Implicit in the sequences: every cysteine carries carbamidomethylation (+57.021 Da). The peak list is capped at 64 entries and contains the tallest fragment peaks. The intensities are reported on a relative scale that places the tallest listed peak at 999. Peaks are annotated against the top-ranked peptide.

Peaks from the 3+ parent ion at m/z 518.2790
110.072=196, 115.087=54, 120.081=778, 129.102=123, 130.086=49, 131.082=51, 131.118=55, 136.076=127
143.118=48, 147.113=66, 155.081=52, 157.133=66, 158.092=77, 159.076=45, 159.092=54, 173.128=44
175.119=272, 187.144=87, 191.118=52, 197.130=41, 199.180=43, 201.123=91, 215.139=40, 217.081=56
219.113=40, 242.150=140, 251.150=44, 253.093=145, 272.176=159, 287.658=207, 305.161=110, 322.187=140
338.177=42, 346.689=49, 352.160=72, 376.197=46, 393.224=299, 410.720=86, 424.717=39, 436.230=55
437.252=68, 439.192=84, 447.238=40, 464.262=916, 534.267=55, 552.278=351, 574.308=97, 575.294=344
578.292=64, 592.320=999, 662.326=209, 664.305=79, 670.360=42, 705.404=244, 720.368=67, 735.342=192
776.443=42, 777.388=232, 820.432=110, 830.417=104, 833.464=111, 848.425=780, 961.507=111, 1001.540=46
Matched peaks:
mz,ion
175.119,y1 +R
322.187,y2 +F
393.224,y3 +A
464.262,y4 +A
592.320,y5 +Q
705.404,y6 +L
776.443,y7 +A
833.464,y8 +G
201.123,b2 +LS
437.252,b4 +VH
552.278,b5 +D
720.368,b7 +PA
777.388,b8 +G
848.425,b9 +A
424.717,b9++
961.507,b10 +L
158.092,y1-NH3
305.161,y2-NH3
376.197,y3-NH3
447.238,y4-NH3
575.294,y5-NH3
534.267,b5-H2O
830.417,b9-H2O
173.128,a2
820.432,a9
191.118,AF-CO internal
219.113,AF internal
242.150,LQ internal
253.093,HD internal
352.160,VHD internal
439.192,SVHD internal
110.072,H immonium
120.081,F immonium
Possible sequences: {"LSVHDPAGALQAAFR": "confident, 99%"}
From protein: Tapasin (TAPBP, O15533)
Precursor neutral mass: 1551.815 Da

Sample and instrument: The sample material stems from Homo sapiens. Sample details: material: lung tissue; clinical group: adjacent non-malignant lung tissue; method: nanoLC-MS/MS, Q Exactive Plus, data-dependent, label-free. The method of fragmentation was HCD.